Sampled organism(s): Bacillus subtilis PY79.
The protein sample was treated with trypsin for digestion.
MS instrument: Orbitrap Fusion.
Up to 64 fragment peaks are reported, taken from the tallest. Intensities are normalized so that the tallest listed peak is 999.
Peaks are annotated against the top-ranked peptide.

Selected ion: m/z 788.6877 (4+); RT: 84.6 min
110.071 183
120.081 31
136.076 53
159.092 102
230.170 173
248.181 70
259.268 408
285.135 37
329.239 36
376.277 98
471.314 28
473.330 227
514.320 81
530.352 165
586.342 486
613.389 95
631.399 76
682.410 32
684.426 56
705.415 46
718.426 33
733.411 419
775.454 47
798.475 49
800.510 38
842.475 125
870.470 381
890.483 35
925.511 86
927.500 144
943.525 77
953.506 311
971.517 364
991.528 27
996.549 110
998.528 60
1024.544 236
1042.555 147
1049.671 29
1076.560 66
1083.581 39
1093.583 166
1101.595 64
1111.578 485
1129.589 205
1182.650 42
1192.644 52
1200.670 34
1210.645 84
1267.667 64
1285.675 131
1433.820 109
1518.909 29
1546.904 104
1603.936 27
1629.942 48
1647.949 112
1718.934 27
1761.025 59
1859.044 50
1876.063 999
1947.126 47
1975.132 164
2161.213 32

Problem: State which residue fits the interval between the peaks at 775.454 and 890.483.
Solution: With a residue mass of 115.027, aspartate (D) matches the gap of 115.029.

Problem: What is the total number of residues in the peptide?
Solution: 23 amino acid residues.

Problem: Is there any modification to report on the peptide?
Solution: Yes. On the peptide: a TMT 6/10/11-plex tag on the N-terminus, a TMT 6/10/11-plex tag on K9 and a TMT 6/10/11-plex tag on K23.

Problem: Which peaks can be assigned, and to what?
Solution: [(376.277, "y1 +K[TMT6plex]"), (473.330, "y2 +P"), (530.352, "y3 +G"), (631.399, "y4 +T"), (718.426, "y5 +S"), (775.454, "y6 +G"), (890.483, "y7 +D"), (991.528, "y8 +T"), (1718.934, "y14"), (329.239, "b1 +[TMT6plex]-V"), (514.320, "b3 +GQ"), (613.389, "b4 +V"), (684.426, "b5 +A"), (798.475, "b6 +N"), (1076.560, "b8 +YD"), (1433.820, "b9 +K[TMT6plex]"), (1546.904, "b10 +L"), (1647.949, "b11 +T"), (1761.025, "b12 +L"), (1876.063, "b13 +D"), (1975.132, "b14 +V"), (2161.213, "b15 +W"), (943.525, "b7-H2O"), (1629.942, "b11-H2O"), (1859.044, "b13-NH3"), (1518.909, "a10"), (1947.126, "a14"), (136.076, "imm Y"), (159.092, "imm W"), (230.170, "cleaved tag")]

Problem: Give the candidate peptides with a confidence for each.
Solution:
* [TMT6plex]-VGQVANYDK[TMT6plex]LTLDVWTDGSTGPK[TMT6plex] 99%